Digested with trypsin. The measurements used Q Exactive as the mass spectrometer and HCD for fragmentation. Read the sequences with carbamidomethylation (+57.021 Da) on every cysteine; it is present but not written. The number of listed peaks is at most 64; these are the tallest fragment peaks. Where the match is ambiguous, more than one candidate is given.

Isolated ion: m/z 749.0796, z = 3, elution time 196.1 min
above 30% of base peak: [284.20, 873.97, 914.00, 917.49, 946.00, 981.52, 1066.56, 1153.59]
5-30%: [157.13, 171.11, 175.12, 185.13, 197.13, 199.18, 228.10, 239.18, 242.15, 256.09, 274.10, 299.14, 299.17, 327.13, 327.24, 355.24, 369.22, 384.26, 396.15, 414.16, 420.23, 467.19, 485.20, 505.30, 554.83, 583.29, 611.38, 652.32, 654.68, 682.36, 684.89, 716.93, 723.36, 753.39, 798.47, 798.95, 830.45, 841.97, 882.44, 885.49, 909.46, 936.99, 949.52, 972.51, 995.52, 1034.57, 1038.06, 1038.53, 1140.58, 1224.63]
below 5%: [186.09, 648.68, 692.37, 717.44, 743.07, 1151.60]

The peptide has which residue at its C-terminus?
The residue is arginine (R).

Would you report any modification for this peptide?
Yes, it has oxidation on M10.

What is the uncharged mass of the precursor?
First m/z − 1.00728, then × 3: 2244.217 Da.

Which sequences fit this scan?
1) LGLAGSSYQM(ox)LVSGVLAGRPPR, probability 99%

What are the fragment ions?
mz,ion
946.00,y18^2+
981.52,y19^2+
914.00,y18-64^2+
284.20,b3
1066.56,y21^2+
873.97,y16^2+
917.49,y17^2+
949.52,y19-64^2+
830.45,y15^2+
171.11,b2
242.15,int(GLA)
841.97,y16-64^2+
684.89,y13^2+
885.49,y17-64^2+
327.24,a4
554.83,y11^2+
611.38,y12^2+
355.24,b4
654.68,y19^3+
185.13,int(LA)
505.30,y10^2+
1034.57,y21-64^2+
157.13,int(LA-28)
936.99,y18-18^2+
972.51,y19-18^2+
1038.06,y20^2+
299.17,int(GLAG)
369.22,y3
175.12,y1
743.07,precursor-18^3+
692.37,y20^3+